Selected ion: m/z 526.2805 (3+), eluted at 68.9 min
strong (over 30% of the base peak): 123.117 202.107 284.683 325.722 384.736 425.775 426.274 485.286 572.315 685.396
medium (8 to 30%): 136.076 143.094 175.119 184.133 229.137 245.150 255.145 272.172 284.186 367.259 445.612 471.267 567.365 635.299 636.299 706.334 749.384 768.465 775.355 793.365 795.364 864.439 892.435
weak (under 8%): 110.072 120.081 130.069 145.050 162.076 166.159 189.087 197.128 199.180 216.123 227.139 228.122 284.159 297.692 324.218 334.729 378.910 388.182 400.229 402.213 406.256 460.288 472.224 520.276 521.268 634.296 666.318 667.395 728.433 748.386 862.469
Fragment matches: 175.119 y1 +R | 272.172 y2 +P | 400.229 y3 +Q | 471.267 y4 +A | 572.315 y5 +T | 685.396 y6 +L | 635.299 b4 | 706.334 b5 +A | 793.365 b6 +S | 892.435 b7 +V | 255.145 y2-NH3 | 667.395 y6-H2O | 775.355 b6-H2O | 388.182 b6-H2O++ | 864.439 a7 | 520.276 prec-H2O+++ | 136.076 immonium Y
Sequence: [Acetyl]-RC[Carbamidomethyl]LYASVLTAQPR - 0.65

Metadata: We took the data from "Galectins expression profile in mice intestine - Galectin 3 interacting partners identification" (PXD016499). Sample source (organism): Mus musculus. Enzymatic digestion was performed using trypsin. Acquired with HCD fragmentation.